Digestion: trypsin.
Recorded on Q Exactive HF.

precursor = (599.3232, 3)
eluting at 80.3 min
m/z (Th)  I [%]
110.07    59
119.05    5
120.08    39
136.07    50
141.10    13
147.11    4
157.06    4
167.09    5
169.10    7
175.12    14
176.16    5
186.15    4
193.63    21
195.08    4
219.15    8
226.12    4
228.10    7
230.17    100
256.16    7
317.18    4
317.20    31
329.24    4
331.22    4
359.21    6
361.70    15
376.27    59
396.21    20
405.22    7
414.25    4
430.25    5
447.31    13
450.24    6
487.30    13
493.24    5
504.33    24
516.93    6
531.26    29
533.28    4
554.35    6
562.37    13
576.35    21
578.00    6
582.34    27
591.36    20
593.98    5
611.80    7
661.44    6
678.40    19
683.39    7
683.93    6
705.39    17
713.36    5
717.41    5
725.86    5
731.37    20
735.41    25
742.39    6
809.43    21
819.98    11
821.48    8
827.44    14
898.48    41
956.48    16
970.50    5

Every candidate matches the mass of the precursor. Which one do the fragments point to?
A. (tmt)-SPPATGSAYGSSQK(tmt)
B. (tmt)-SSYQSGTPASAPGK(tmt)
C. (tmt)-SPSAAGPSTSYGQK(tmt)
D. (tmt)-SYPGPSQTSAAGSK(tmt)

A ((tmt)-SPPATGSAYGSSQK(tmt)). Tally of matched b and y ions: 11 for A, 2 for B, 4 for C and 3 for D.

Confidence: 0.99
Ion assignments: 136.07 is Imm-Y | 141.10 is int(PA-CO) | 169.10 is int(PA) | 230.17 is whole tag | 317.20 is b1 | 359.21 is y5-H2O^2 | 376.27 is y1 | 414.25 is b2 | 487.30 is y2-NH3 | 504.33 is y2 | 554.35 is a4 | 582.34 is b4 | 591.36 is y3 | 678.40 is y4 | 683.39 is b5 | 717.41 is y5-H2O | 731.37 is y13-H2O^2 | 735.41 is y5 | 809.43 is b7-H2O | 827.44 is b7 | 898.48 is b8